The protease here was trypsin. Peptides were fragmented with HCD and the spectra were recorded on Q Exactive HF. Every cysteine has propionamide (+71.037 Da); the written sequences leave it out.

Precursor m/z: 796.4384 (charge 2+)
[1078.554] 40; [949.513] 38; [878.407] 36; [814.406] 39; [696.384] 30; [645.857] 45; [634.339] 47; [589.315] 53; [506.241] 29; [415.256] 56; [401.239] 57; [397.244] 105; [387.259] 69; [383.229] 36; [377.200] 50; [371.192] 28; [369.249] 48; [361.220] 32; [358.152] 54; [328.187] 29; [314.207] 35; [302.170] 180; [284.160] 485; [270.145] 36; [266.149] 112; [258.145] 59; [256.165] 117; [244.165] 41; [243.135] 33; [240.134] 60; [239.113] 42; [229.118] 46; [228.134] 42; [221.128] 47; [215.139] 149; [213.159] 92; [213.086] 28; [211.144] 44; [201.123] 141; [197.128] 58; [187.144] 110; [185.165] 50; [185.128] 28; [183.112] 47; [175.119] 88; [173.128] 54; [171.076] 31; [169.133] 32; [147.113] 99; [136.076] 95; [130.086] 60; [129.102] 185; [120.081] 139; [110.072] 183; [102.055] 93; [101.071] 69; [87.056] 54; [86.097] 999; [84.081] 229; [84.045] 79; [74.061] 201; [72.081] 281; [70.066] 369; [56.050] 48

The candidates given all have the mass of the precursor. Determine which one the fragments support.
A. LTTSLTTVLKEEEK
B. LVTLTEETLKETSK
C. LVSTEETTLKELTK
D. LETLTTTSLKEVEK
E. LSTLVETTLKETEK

E fits best. Ion matches (b and y): 2 for A, 3 for B, 3 for C, 2 for D and 12 for E.

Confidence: almost certain, 99%
Annotated peaks: [(72.081, "imm. V"), (74.061, "imm. T"), (84.045, "imm. E-H2O"), (84.081, "imm. K-NH3"), (86.097, "imm. L/I"), (102.055, "imm. E"), (129.102, "y1-H2O"), (130.086, "y1-NH3"), (147.113, "y1"), (173.128, "a2"), (183.112, "b2-H2O"), (185.165, "internal LV-CO"), (187.144, "internal TL-CO"), (197.128, "internal TL-H2O"), (201.123, "b2"), (213.159, "internal LV"), (215.139, "internal TL"), (229.118, "internal VE"), (258.145, "y2-H2O"), (284.160, "b3-H2O"), (302.170, "b3"), (314.207, "internal TLV"), (377.200, "y3"), (387.259, "a4"), (397.244, "b4-H2O"), (401.239, "internal STLV"), (415.256, "b4"), (506.241, "y4"), (589.315, "y10²⁺"), (634.339, "y5"), (645.857, "y11²⁺"), (696.384, "y12²⁺"), (949.513, "y8"), (1078.554, "y9")]